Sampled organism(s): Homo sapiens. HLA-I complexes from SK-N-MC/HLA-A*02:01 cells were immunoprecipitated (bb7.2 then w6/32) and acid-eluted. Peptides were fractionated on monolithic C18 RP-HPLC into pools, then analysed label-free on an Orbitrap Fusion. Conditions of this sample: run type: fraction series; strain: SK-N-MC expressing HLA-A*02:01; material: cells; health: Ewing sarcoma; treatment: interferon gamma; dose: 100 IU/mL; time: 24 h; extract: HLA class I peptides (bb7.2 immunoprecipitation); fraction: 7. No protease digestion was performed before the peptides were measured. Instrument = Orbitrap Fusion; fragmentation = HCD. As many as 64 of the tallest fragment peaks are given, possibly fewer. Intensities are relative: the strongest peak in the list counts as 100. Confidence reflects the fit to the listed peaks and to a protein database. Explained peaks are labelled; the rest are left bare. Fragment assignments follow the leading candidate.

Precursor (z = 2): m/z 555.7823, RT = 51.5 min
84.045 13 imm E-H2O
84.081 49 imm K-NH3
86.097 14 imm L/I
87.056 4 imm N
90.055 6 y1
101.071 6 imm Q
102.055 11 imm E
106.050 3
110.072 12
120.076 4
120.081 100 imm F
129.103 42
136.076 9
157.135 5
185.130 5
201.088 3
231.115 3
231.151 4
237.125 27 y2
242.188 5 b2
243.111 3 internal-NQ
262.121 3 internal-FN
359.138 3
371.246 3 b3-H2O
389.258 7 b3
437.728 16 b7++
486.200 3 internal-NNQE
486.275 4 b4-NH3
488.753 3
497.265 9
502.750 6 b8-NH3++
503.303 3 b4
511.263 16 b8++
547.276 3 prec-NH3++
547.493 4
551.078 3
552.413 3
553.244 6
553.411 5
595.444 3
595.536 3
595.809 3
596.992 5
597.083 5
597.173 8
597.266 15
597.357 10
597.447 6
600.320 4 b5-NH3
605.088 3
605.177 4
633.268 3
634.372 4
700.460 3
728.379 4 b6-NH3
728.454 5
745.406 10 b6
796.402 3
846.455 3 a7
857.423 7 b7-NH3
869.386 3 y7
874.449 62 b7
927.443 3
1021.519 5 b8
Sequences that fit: {"KIFNNQEFA": "near certain, 99%"}
Elemental formula: C51H75N13O15 | Matched intensity: 65% | Bonds covered: 6 of 8 | Measured neutral mass: 1109.550 Da | Order not fixed by the main ion series: K1-I2, N5-Q6